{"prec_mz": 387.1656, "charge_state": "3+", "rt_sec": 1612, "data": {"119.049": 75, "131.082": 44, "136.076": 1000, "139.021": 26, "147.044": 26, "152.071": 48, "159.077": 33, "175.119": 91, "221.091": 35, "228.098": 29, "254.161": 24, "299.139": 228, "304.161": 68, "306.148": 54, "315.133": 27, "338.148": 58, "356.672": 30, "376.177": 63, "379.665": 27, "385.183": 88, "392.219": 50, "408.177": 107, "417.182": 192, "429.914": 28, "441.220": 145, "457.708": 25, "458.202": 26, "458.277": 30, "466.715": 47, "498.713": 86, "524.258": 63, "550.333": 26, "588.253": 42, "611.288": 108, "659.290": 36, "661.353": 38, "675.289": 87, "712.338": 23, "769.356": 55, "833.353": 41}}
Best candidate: YYGTSM[+15.9949]HER
Match probability: 0.99
Calculated monoisotopic mass: 1158.4764 Da | Share of listed intensity explained: 82% | Backbone bonds with an ion: 7 of 8 | Taxon: Homo sapiens | Order not shown by the fragments: G3-T4
Peak identities:
136.076 imm. Y
299.139 a2
417.182 y7++
441.220 y3
611.288 y5-CH4SO
408.177 y7-H2O++
175.119 y1
385.183 y7-CH4SO++
675.289 y5
498.713 y8++
304.161 y2
524.258 y4-CH4SO
338.148 y5++
769.356 y7-CH4SO
306.148 y5-CH4SO++
466.715 y8-CH4SO++
131.082 int(GT-CO)
588.253 y4
833.353 y7
221.091 int(YG)
159.077 int(GT)
379.665 y6-H2O++
712.338 y6-CH4SO

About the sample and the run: The sample under study is from Homo sapiens. The proteins were cleaved with trypsin. The technique used to fragment the peptides was HCD.